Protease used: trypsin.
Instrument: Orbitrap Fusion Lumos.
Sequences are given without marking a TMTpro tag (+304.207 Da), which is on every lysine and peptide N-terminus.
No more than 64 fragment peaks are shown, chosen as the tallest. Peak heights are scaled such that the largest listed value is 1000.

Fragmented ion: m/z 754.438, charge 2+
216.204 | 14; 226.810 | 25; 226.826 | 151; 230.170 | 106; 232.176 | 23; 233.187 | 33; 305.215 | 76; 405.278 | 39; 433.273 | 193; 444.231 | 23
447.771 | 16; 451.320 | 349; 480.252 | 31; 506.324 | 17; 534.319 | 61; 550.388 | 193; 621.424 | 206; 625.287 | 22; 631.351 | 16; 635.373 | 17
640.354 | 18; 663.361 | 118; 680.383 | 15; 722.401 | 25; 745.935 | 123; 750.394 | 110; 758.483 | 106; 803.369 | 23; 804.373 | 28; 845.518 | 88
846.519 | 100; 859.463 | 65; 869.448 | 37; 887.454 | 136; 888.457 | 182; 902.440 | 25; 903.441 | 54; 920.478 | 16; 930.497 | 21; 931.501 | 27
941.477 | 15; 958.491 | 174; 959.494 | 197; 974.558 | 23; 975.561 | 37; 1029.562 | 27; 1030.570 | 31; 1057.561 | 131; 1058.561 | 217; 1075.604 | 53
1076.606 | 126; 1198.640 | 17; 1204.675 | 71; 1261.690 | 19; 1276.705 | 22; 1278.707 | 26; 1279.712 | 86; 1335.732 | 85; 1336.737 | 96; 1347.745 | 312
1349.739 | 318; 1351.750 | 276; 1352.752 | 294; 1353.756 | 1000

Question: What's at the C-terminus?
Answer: Lysine, symbol K.

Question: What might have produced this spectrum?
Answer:
* QTESHAVK - very strong, 99%

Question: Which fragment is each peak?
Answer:
- 305.215: tag ion
- 405.278: a1
- 433.273: b1
- 444.231: b5++
- 451.320: y1
- 506.324: a2
- 534.319: b2
- 550.388: y2
- 621.424: y3
- 635.373: a3
- 663.361: b3
- 722.401: a4
- 750.394: b4
- 758.483: y4
- 845.518: y5
- 859.463: a5
- 869.448: b5-H2O
- 887.454: b5
- 930.497: a6
- 958.491: b6
- 959.494: b6 M+1
- 974.558: y6
- 1029.562: a7
- 1030.570: a7 M+1
- 1057.561: b7
- 1075.604: y7

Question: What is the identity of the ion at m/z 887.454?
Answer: Peak at m/z 887.454, assigned b5: the first 5 residues (QTESH), charge 1+.

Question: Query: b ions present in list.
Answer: b1, b2, b3, b4, b5, b6 and b7.

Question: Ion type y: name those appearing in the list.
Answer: y1, y2, y3, y4, y5, y6 and y7.